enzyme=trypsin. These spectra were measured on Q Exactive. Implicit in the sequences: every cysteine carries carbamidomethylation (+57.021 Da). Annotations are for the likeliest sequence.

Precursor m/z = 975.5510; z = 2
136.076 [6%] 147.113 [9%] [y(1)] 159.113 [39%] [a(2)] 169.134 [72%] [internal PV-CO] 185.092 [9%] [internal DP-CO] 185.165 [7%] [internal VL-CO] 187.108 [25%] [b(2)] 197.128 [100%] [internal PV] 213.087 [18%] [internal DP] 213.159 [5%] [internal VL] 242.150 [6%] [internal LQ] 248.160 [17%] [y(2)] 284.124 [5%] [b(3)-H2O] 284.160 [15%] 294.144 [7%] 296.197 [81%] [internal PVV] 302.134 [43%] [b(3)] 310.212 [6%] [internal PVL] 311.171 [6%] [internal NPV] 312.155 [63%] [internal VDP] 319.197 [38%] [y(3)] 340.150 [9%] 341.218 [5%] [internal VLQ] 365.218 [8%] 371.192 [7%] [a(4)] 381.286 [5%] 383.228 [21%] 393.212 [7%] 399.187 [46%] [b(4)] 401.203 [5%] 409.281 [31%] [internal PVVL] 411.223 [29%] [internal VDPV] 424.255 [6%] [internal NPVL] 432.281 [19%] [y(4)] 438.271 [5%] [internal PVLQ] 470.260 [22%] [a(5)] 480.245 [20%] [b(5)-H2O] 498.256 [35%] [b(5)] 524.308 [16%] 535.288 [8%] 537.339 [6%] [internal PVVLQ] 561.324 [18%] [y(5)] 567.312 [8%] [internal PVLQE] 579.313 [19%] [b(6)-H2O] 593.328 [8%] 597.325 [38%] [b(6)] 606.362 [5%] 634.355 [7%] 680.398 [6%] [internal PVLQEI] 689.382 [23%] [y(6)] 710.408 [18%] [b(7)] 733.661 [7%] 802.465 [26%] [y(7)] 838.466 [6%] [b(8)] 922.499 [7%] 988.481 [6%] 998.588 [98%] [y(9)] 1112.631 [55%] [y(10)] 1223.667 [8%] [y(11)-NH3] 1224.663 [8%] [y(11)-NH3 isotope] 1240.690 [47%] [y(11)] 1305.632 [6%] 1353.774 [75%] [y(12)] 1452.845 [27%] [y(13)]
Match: SVDPVVLQNPVLQEIATK
Reliability: 0.99
Bonds covered: 15 of 17
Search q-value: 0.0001
Neutral mass: 1949.087 Da
Order not fixed by the main ion series: S1-V2, P10-V11